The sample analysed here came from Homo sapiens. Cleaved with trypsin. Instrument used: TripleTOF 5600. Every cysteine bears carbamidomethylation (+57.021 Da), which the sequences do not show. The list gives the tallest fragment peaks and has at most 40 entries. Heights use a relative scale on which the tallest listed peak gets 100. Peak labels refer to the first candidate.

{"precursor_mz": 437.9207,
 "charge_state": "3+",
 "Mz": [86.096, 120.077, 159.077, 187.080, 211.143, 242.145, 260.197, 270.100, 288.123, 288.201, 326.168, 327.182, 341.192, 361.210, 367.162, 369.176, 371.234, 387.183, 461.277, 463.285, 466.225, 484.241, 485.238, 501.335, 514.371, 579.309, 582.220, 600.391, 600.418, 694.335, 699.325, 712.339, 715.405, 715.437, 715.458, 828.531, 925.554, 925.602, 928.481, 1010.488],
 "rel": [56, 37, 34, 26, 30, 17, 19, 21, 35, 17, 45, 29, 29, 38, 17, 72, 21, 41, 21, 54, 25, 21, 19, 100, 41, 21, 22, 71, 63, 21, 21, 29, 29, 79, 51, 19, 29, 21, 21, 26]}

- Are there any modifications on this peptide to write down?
  Modifications to report: none.

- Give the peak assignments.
  y2 +IK = 260.197; y4 +LQ = 501.335; y5 +V = 600.418; y6 +D = 715.437; y7 +L = 828.531; y8 +P = 925.554; y8²⁺ = 463.285; b3 +GET = 288.123; b4 +V = 387.183; b5 +P = 484.241; b7 +LD = 712.339; y3-NH3 = 371.234; b4-H2O = 369.176; b5-H2O = 466.225; b6-H2O = 579.309; b7-H2O = 694.335; a2 = 159.077; PL internal = 211.143; PLD internal = 326.168; imm L/I = 86.096

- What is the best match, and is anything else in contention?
  GETVPLDVLQIK
Assignment confidence: 0.99
Other contenders: -

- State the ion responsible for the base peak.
  The ion y4 gives the peak at m/z 501.335; it corresponds to the last 4 residues (LQIK), charge 1+.

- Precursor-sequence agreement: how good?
  Calc. m/z 437.9221, error -3.3 ppm.

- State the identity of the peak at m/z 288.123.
  m/z 288.123 is labelled b3, which refers to the first 3 residues (GET), charge 1+.

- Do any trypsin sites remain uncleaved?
  There are none.